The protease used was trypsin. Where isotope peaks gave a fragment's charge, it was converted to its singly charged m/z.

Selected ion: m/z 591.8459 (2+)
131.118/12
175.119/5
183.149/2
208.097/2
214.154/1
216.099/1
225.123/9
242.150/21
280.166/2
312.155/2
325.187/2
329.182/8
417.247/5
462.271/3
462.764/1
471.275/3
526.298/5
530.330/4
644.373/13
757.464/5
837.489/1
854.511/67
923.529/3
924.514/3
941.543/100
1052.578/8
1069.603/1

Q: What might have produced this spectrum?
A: LQSPLNILER
Conf.: 99%

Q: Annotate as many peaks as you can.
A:
y1: 175.12
a2: 214.15
internal-QS: 216.10
b2-NH3: 225.12
b2: 242.15
b3-NH3: 312.16
internal-PLN: 325.19
b3: 329.18
y3: 417.25
y8-H2O^2: 462.27
y8-NH3^2: 462.76
y8^2: 471.28
y9-H2O^2: 526.30
y4: 530.33
y5: 644.37
y6: 757.46
y7-NH3: 837.49
y7: 854.51
y8-H2O: 923.53
y8-NH3: 924.51
y8: 941.54
y9-NH3: 1052.58
y9: 1069.60

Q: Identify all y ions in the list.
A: y1, y3, y4, y5, y6, y7, y8 and y9.

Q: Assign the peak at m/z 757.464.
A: m/z 757.464 corresponds to y6, i.e. the last 6 residues (LNILER), charge 1+.

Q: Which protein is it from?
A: AT-rich interactive domain-containing protein 4A isoform X2 (LOC113504862, A0A7E5WQX1, Trichoplusia ni), residues 1346 to 1355.